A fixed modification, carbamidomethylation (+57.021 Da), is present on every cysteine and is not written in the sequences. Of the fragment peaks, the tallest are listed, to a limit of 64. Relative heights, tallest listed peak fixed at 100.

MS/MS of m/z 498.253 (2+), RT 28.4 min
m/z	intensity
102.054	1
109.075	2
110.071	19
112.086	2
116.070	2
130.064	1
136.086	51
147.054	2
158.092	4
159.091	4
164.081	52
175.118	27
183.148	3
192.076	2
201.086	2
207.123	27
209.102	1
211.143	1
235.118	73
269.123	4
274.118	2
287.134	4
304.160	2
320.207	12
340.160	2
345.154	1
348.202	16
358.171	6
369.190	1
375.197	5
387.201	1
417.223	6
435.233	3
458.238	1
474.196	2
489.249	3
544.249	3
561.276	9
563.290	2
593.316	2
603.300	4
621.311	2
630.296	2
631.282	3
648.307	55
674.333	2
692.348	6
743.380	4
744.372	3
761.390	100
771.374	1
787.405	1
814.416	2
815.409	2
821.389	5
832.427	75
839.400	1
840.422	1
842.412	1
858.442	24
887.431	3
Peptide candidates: {"(+26)-HAISWAER": "fairly high"}
Bond coverage: 7 of 7
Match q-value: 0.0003
Taxon: Flavobacterium johnsoniae
Residues the ladder does not order: none
Assigned peaks: y1 = 175.118; y2 = 304.160; y3 = 375.197; y4 = 561.276; y5 = 648.307; y6 = 761.390; y7 = 832.427; b1 = 164.081; b2 = 235.118; b3 = 348.202; b4 = 435.233; b5 = 621.311; b6 = 692.348; b7 = 821.389; y1-NH3 = 158.092; y2-NH3 = 287.134; y3-NH3 = 358.171; y4-NH3 = 544.249; y5-H2O = 630.296; y5-NH3 = 631.282; y6-H2O = 743.380; y7-H2O = 814.416; b4-H2O = 417.223; b5-H2O = 603.300; b6-H2O = 674.333; a1 = 136.086; a2 = 207.123; a3 = 320.207; a5 = 593.316; parent-H2O^2+ = 489.249; internal-AE = 201.086; internal-SW = 274.118; internal-SWA = 345.154; internal-ISW-H2O = 369.190; internal-ISW = 387.201; internal-AISW = 458.238; internal-SWAE = 474.196; imm E = 102.054; imm H = 110.071; imm R-NH3 = 112.086; imm W = 159.091

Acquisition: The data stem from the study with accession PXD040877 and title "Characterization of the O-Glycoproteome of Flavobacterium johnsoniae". Sample source (organism): Flavobacterium johnsoniae UW101. Experimental condition: strain: UW101; material: soluble fraction; extract: SDS-PAGE gel bands, trypsin digest. Proteins were cut into peptides with trypsin. Which instrument? Orbitrap Fusion Lumos.